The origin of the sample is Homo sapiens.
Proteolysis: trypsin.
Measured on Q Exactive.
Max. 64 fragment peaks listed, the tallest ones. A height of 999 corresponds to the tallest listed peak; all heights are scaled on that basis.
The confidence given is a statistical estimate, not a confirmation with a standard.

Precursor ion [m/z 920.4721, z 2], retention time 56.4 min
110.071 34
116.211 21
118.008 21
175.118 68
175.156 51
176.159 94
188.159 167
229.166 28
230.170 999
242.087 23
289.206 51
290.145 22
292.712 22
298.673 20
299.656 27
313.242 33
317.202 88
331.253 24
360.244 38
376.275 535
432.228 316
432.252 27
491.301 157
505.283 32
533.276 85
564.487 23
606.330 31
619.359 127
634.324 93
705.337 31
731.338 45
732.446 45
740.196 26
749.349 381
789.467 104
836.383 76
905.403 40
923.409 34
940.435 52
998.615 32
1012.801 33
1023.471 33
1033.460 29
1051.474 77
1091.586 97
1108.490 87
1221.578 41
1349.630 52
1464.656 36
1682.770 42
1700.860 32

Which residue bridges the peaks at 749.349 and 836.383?
Taking the difference yields 87.034, in agreement with serine (S), residue mass 87.032.

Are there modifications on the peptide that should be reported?
Yes, a TMT 6/10/11-plex tag on the N-terminus and a TMT 6/10/11-plex tag on K13.

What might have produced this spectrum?
[TMT6plex]-SDTTDSSQGLQDK[TMT6plex]
Chance of being right: 99%

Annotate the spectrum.
* 230.170 = cleaved tag
* 289.206 = a1
* 317.202 = b1
* 376.275 = y1
* 432.228 = b2
* 491.301 = y2
* 505.283 = a3
* 533.276 = b3
* 606.330 = a4
* 619.359 = y3
* 634.324 = b4
* 731.338 = b5-H2O
* 732.446 = y4
* 749.349 = b5
* 789.467 = y5
* 836.383 = b6
* 905.403 = b7-H2O
* 923.409 = b7
* 1023.471 = a8
* 1033.460 = b8-H2O
* 1051.474 = b8
* 1091.586 = y8
* 1108.490 = b9
* 1221.578 = b10
* 1349.630 = b11
* 1464.656 = b12

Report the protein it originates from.
Zinc finger C3H1 domain-containing protein (ZFC3H1, O60293), residues 331 to 343.